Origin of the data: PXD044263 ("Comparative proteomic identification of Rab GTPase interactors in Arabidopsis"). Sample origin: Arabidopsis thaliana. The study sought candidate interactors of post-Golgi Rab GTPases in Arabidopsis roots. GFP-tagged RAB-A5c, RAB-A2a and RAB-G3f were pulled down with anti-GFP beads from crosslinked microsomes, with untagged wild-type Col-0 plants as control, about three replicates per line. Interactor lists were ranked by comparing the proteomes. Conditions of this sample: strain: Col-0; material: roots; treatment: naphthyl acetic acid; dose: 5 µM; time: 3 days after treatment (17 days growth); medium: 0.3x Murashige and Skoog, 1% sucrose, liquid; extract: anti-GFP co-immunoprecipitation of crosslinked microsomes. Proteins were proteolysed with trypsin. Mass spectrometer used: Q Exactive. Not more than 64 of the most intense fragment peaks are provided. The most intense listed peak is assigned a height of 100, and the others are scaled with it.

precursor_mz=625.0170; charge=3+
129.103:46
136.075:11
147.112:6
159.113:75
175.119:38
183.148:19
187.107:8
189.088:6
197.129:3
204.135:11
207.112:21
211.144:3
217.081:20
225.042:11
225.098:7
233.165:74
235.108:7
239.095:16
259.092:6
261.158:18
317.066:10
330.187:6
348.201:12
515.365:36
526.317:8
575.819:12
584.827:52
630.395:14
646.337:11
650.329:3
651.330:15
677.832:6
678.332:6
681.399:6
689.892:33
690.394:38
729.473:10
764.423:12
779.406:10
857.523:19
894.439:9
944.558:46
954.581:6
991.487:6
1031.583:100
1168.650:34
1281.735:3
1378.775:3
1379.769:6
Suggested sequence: LFSFPLHSSQVDIVKR
Match confidence: 0.99
Also possible: none close
Formula: C87H137N23O23 | Order not fixed by the main ion series: L1-F2, S3-F4, I13-K15
Fragment matches: 175.119 [y1]; 183.148 [PL-28 internal]; 207.112 [FS-28 internal]; 211.144 [PL internal]; 225.098 [HS internal]; 233.165 [a2]; 235.108 [FS internal]; 261.158 [b2]; 330.187 [b3-18]; 348.201 [PLH internal]; 515.365 [y4]; 575.819 [y10-18^2]; 584.827 [y10^2]; 630.395 [y5]; 650.329 [PLHSSQ internal]; 689.892 [y12^2]; 690.394 [y12^2 13C]; 729.473 [y6]; 857.523 [y7]; 944.558 [y8]; 1031.583 [y9]; 1168.650 [y10]; 1281.735 [y11]; 1378.775 [y12]